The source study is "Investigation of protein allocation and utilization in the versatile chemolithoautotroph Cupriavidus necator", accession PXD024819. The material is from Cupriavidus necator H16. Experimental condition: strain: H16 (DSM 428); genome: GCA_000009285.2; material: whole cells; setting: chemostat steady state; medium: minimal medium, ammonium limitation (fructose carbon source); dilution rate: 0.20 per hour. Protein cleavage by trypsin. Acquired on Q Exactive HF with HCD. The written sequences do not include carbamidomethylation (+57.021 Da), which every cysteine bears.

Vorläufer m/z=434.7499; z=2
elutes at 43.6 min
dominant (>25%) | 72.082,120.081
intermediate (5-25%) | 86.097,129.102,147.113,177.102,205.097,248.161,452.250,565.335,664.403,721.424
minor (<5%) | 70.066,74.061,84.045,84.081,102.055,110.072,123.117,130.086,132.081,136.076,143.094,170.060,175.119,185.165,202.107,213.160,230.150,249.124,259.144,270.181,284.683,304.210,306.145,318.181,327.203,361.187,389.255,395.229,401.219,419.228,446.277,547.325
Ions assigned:
72.08,Imm-V
74.06,Imm-T
84.08,Imm-K-NH3
86.10,Imm-L/I
120.08,Imm-F
129.10,y1-H2O
130.09,y1-NH3
147.11,y1
177.10,a2
185.17,int VI-CO
205.10,b2
213.16,int VI
230.15,y2-H2O
248.16,y2
249.12,int FT
270.18,int GVI
306.15,int GFT
318.18,int IGF
327.20,int GVIG
395.23,y3
419.23,int IGFT
452.25,y4
547.33,y5-H2O
565.34,y5
664.40,y6
721.42,y7
Best hit: FGVIGFTK
Confidence: 0.99
Formula: C43H65N9O10
Calculated mass: 867.4854 Da
Mass error: -0.2 ppm
Explained intensity: 91%
Backbone bonds with an ion: 7 of 7
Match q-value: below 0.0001
Neutral mass: 867.485 Da
Residues the ladder does not order: none